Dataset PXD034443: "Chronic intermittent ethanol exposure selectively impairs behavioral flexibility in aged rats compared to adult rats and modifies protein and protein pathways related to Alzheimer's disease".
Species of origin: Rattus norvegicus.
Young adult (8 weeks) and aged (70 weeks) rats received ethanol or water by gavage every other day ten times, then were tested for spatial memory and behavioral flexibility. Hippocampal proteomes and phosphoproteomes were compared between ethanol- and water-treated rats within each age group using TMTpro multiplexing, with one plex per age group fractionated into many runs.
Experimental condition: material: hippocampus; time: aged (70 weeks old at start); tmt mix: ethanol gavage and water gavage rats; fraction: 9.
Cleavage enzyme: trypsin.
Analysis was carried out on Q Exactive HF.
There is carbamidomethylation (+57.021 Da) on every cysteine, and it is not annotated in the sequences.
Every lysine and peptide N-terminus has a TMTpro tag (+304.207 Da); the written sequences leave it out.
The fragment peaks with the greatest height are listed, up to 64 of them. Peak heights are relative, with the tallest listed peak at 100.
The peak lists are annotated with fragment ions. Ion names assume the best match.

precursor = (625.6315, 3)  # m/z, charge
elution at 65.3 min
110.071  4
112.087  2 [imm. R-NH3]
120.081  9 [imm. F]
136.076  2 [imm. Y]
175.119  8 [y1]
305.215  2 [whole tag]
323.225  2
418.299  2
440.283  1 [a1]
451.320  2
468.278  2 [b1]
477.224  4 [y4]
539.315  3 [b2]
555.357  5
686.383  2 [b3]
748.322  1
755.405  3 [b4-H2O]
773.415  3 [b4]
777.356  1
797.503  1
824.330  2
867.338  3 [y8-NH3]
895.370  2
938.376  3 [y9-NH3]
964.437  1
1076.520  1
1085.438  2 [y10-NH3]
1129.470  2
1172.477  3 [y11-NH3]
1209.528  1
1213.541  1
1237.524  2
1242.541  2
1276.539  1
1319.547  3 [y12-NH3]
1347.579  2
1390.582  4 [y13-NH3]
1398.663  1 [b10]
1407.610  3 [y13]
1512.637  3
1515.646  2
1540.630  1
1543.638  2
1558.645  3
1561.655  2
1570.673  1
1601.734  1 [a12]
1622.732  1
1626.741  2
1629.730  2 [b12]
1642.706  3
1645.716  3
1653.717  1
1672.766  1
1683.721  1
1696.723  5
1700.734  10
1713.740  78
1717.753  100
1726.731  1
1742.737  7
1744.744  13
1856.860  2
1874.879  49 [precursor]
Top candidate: YAFSFAGAQEACAR + a sodium ion in place of a proton (+21.982 Da) (site open) 0.90
Neutral mass: 1873.873 Da